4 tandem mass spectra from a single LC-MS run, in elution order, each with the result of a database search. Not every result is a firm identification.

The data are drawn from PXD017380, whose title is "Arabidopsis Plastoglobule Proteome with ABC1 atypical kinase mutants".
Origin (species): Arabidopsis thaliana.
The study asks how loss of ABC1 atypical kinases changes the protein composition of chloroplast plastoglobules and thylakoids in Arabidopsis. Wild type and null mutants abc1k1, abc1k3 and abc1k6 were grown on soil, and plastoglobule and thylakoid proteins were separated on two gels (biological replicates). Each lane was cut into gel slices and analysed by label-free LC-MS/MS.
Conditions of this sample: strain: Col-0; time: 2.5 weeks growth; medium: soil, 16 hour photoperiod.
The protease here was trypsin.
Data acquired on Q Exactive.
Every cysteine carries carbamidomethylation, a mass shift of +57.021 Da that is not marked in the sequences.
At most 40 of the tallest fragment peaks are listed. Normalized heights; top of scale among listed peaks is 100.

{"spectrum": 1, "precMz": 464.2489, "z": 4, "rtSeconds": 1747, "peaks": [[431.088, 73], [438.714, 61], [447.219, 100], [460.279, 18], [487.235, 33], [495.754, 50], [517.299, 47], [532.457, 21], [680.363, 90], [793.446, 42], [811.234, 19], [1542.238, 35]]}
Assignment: KEKYETNPALYGELAK
How sure: fairly high
Modifications: none
Chemical formula: C84H132N20O27
Calculated monoisotopic mass: 1852.9571 Da
Error: +5.1 ppm
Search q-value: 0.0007
Assigned peaks: y4 = 460.279 | y5 = 517.299 | y6 = 680.363 | y7 = 793.446 | b7²⁺ = 447.219 | b8²⁺ = 495.754 | b7-NH3²⁺ = 438.714 | b8-NH3²⁺ = 487.235

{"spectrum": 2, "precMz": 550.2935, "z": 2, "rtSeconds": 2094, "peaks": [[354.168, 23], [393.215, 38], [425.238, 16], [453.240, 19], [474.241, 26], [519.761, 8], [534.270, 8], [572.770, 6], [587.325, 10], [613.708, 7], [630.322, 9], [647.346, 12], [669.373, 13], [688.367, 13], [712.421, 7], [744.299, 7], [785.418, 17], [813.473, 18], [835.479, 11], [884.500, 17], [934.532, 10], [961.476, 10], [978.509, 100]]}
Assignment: unidentified

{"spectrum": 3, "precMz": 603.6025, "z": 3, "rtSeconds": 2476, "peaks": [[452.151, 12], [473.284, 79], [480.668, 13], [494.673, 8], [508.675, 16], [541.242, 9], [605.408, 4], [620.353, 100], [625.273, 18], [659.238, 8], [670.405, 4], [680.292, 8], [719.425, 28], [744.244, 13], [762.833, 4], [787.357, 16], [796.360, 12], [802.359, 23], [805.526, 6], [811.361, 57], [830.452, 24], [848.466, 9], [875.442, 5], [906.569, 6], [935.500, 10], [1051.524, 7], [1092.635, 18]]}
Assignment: unknown

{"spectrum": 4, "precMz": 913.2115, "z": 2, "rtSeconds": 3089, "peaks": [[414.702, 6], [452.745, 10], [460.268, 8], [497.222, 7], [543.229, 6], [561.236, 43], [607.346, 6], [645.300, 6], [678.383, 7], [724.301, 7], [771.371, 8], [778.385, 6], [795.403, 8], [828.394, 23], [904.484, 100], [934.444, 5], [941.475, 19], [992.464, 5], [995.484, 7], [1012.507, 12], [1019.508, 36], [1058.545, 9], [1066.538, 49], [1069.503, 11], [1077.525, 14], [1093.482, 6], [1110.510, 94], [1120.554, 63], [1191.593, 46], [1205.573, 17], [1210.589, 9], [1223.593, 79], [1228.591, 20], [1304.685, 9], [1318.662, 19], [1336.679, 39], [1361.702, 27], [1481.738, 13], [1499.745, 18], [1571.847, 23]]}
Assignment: unassigned